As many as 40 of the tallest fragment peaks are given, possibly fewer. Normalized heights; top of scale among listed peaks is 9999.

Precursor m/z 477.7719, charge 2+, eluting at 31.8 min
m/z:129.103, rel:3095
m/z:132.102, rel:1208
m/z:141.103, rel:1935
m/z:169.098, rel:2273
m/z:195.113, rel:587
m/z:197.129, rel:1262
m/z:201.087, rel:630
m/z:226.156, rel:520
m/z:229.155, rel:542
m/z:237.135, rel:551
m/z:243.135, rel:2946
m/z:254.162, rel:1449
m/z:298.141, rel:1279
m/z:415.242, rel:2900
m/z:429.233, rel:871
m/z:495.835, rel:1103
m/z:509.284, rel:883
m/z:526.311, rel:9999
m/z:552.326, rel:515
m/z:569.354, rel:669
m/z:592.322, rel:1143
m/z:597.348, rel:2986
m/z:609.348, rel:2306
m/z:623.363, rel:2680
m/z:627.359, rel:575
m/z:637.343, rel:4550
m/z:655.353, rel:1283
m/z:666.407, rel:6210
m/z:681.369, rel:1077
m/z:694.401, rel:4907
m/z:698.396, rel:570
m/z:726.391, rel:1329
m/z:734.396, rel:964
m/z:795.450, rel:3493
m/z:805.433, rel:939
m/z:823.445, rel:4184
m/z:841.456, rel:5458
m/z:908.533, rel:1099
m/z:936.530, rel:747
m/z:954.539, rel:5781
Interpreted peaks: 132.102 is y1 +L, 429.233 is y4 +PAE, 254.162 is b2 +PR, 526.311 is b5 +SGK, 623.363 is b6 +P, 694.401 is b7 +A, 823.445 is b8 +E, 243.135 is y2-H2O, 237.135 is b2-NH3, 509.284 is b5-NH3, 805.433 is b8-H2O, 666.407 is a7, 795.450 is a8, 954.539 is prec, 298.141 is internal PAE
Sequences that fit:
- PRSGKPAEL (0.98)
Elemental formula: C41H71N13O13 | Bond coverage: 5 of 8 | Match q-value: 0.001 | Protein's organism: Homo sapiens | Order taken from the database: P1-R2, S3-K5

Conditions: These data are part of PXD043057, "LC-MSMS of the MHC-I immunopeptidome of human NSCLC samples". Sample organism: Homo sapiens. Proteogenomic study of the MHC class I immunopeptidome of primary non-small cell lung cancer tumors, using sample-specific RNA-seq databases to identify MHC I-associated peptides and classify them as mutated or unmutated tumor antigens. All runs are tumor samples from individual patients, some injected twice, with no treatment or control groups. Recorded for this sample: material: lung tumor tissue; clinical group: non-small cell lung carcinoma; extract: MHC class I immunoprecipitation (W6/32), eluted peptides. The peptides were analyzed without enzymatic digestion. Run on orbitrap.